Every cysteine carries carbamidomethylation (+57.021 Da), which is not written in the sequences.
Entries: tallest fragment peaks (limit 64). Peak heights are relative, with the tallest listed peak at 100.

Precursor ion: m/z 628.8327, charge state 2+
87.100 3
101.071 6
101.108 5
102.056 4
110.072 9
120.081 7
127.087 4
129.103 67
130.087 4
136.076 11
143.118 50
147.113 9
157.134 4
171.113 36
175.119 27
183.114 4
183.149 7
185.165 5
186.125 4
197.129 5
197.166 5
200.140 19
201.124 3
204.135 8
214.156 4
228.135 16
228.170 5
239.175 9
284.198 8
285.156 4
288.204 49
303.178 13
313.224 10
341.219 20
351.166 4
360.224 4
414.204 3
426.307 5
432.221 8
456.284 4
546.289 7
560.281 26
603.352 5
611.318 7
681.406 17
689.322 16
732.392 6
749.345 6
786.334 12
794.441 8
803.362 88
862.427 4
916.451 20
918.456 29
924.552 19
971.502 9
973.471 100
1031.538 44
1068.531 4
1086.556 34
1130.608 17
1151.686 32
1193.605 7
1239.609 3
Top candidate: GILGINEQEQR
Reliability: very high
Modified residues: none | Error: -1.0 ppm | Bond coverage: 9 of 10 | Observed mass: 1255.651 Da | Termini: one end was not made by the enzyme | Residues the ladder does not order: G1-I2
Explained peaks: y1 = 175.119, y2 = 303.178, y3 = 432.221, y4 = 560.281, y5 = 689.322, y6 = 803.362, y7 = 916.451, y8 = 973.471, y9 = 1086.556, b2 = 171.113, b3 = 284.198, b4 = 341.219, y6-NH3 = 786.334, a2 = 143.118, a4 = 313.224, int(IN-CO) = 200.140, int(IN) = 228.135, int(GIN) = 285.156, imm Q = 101.071, imm E = 102.056

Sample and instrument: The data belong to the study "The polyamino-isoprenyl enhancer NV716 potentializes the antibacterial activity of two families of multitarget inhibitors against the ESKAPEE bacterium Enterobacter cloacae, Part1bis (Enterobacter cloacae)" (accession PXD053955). The sample was prepared from Enterobacter cloacae. Sample details: strain: ATCC 23355; material: cell lysate; extract: streptavidin enrichment of click-labelled proteins. Digested with trypsin. The mass spectrometer used for acquisition was Q Exactive Plus. Charge deconvolution was applied to those fragments whose charge was readable.